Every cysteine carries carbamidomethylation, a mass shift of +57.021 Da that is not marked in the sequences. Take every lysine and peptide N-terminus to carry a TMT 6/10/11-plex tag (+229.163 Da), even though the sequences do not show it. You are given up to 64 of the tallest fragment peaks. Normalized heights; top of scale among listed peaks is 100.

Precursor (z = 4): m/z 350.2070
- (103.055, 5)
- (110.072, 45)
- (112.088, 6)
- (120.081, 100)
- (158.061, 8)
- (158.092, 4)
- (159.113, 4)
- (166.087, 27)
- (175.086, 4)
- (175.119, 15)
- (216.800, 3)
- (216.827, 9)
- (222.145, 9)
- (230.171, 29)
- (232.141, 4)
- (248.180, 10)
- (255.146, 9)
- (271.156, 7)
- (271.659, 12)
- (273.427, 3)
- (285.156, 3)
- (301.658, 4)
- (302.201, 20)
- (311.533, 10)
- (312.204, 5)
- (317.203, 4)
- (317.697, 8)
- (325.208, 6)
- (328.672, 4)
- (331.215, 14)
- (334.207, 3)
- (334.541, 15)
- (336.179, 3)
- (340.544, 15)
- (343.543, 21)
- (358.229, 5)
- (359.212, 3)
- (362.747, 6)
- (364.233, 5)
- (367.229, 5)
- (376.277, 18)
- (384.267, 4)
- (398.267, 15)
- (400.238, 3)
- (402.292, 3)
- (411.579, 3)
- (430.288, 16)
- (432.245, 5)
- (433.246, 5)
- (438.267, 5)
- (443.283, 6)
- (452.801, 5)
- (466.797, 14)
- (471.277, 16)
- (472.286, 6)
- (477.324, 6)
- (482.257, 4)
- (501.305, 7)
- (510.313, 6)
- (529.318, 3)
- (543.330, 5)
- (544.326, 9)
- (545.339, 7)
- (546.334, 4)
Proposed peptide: KHAHSVNF
Confidence: probable
Modified residues: only the fixed ones
Formula: C58[13C]8H102N16[15N]2O15
Theoretical neutral mass: 1396.7981 Da
Precursor error: +0.6 ppm
Explained intensity: 43%
Bond coverage: 5 of 7
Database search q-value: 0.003
Observed mass: 1396.799 Da
Stretches of unproven order: K1-H2, V6-N7
Identified fragments:
- (103.055, 5) none
- (110.072, 45) imm(H)
- (112.088, 6) none
- (120.081, 100) imm(F)
- (158.061, 8) none
- (158.092, 4) none
- (159.113, 4) none
- (166.087, 27) y(1)
- (175.086, 4) none
- (175.119, 15) none
- (216.800, 3) none
- (216.827, 9) none
- (222.145, 9) none
- (230.171, 29) intact tag
- (232.141, 4) none
- (248.180, 10) none
- (255.146, 9) none
- (271.156, 7) none
- (271.659, 12) none
- (273.427, 3) none
- (285.156, 3) none
- (301.658, 4) none
- (302.201, 20) none
- (311.533, 10) b(4)(3+)
- (312.204, 5) none
- (317.203, 4) none
- (317.697, 8) none
- (325.208, 6) none
- (328.672, 4) none
- (331.215, 14) none
- (334.207, 3) none
- (334.541, 15) none
- (336.179, 3) none
- (340.544, 15) b(5)(3+)
- (343.543, 21) none
- (358.229, 5) none
- (359.212, 3) none
- (362.747, 6) b(2)(2+)
- (364.233, 5) none
- (367.229, 5) none
- (376.277, 18) none
- (384.267, 4) none
- (398.267, 15) b(3)(2+)
- (400.238, 3) none
- (402.292, 3) none
- (411.579, 3) b(7)(3+)
- (430.288, 16) none
- (432.245, 5) none
- (433.246, 5) none
- (438.267, 5) none
- (443.283, 6) none
- (452.801, 5) none
- (466.797, 14) b(4)(2+)
- (471.277, 16) none
- (472.286, 6) none
- (477.324, 6) none
- (482.257, 4) none
- (501.305, 7) b(5)-18(2+)
- (510.313, 6) b(5)(2+)
- (529.318, 3) none
- (543.330, 5) none
- (544.326, 9) none
- (545.339, 7) none
- (546.334, 4) none

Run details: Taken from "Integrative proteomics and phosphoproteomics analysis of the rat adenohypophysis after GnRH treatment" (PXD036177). Species: Rattus norvegicus. The sample: material: adenohypophysis; multiplexed conditions: negative control and GnRH (gonadorelin) treated. Proteolysis: trypsin. Instrument and fragmentation method: Q Exactive HF, HCD.